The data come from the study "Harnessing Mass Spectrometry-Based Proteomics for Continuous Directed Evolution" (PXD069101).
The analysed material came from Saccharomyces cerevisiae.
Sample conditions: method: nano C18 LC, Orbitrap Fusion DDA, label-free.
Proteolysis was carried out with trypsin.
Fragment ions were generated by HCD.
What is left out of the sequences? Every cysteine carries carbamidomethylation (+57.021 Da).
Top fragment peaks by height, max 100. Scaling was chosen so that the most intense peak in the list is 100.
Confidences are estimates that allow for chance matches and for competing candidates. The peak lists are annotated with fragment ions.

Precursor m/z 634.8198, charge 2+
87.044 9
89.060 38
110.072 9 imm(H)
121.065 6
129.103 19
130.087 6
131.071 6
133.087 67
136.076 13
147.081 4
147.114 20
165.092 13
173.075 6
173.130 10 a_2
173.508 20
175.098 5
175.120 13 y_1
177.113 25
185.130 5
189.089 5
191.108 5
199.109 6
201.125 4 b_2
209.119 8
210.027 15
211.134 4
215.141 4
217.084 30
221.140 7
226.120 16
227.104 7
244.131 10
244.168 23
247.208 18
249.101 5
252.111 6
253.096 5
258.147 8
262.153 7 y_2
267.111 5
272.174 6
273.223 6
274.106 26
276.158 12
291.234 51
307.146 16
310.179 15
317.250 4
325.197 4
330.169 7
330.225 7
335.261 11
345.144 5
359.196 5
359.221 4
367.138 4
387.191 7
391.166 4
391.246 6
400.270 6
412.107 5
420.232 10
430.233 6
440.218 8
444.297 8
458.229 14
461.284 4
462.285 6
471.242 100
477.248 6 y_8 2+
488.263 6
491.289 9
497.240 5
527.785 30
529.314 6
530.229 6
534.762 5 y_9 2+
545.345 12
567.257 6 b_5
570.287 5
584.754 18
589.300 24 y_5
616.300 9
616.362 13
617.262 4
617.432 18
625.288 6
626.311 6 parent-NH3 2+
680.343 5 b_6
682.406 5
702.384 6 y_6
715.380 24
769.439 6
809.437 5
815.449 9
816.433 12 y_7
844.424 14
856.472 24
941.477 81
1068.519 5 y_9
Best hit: TVDHNIPTESR (prob. 0.90)
Elemental formula: C52H85N17O20; Precursor mass error: +7.4 ppm; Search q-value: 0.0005; Species: Saccharomyces cerevisiae; Observed mass: 1267.625 Da